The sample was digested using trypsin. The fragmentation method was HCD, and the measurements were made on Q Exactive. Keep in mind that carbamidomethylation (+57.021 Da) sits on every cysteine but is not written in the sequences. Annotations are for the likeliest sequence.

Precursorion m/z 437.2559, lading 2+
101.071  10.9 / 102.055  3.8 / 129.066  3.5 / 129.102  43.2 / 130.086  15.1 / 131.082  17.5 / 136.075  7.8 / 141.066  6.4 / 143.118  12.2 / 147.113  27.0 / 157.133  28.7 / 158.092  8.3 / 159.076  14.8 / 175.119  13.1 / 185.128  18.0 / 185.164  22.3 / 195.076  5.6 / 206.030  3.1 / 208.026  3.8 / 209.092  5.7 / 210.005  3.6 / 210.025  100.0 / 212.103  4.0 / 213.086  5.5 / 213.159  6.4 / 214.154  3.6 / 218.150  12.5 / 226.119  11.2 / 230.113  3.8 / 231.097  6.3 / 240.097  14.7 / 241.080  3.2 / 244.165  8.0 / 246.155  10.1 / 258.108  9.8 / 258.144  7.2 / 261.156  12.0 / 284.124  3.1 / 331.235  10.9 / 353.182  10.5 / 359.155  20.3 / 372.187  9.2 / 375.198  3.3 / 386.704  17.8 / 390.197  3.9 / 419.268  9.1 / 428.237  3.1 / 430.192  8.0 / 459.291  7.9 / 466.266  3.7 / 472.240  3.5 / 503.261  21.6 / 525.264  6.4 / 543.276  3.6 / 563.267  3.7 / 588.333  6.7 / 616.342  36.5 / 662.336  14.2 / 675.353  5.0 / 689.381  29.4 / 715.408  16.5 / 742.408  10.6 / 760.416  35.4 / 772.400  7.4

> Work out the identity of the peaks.
| m/z | ion |
|---|---|
| 147.113 | y1+ |
| 218.150 | y2+ |
| 331.235 | y3+ |
| 459.291 | y4+ |
| 588.333 | y5+ |
| 689.381 | y6+ |
| 760.416 | y7+ |
| 185.128 | b2+ |
| 543.276 | b5+ |
| 129.102 | y1-H2O+ |
| 130.086 | y1-NH3+ |
| 742.408 | y7-H2O+ |
| 525.264 | b5-H2O+ |
| 157.133 | a2+ |
| 359.155 | int TEQ |
| 430.192 | int ATEQ |
| 472.240 | int TEQI |
| 101.071 | immonium Q |
| 102.055 | immonium E |

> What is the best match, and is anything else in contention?
IATEQIAK
Estimated probability: 0.99
Looks chimeric with: SAVLQEAR (2+, m/z 437.24): b2+ 159.076, y1+ 175.119, y2+ 246.155, b3+ 258.144, y3+ 375.198, y5+ 616.342, y6+ 715.408